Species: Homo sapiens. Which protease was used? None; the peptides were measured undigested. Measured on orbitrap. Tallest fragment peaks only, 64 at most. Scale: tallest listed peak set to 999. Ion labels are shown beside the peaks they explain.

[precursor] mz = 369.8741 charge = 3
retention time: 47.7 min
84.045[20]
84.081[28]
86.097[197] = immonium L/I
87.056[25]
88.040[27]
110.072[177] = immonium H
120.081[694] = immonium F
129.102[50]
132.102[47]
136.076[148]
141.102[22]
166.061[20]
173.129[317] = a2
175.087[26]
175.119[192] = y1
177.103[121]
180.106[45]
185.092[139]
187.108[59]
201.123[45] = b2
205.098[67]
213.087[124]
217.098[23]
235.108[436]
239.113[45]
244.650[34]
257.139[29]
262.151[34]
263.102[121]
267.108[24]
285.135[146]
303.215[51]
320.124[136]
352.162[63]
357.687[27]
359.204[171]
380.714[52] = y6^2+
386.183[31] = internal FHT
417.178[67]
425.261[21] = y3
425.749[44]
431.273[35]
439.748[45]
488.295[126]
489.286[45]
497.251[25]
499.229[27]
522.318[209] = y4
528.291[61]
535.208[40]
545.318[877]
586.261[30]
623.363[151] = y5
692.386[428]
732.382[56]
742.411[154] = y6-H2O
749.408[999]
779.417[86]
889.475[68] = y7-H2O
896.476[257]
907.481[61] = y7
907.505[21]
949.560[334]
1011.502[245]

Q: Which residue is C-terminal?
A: Arginine, written R.

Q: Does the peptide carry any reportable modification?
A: Nope.

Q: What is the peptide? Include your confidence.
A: SLFHTPHLR (prob. 0.99)
Probable co-eluting peptide: PDFGFGGQKR, charge 3, m/z 370.19; its peaks: 213.09 b2; 303.22 y2; 417.18 b4; 431.27 y3; 488.30 y4; 545.32 y5; 692.39 y6; 749.41 y7; 896.48 y8; 1011.50 y9